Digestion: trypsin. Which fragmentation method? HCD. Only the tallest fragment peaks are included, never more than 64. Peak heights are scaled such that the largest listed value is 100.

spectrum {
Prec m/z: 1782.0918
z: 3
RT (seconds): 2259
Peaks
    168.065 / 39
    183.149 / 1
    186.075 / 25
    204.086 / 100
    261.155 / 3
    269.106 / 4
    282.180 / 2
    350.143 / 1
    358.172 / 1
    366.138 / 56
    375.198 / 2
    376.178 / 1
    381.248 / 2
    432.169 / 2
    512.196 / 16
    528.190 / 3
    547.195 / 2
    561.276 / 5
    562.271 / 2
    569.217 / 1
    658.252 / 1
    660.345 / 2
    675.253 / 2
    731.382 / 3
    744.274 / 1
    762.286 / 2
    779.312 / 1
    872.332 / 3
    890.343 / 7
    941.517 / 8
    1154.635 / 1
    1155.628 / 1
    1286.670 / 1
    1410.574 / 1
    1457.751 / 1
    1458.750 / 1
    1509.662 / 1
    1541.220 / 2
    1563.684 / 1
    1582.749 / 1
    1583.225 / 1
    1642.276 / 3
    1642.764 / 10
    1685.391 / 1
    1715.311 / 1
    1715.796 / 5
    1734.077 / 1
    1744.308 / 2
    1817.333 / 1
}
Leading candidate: unknown
Observed mass: 5343.254 Da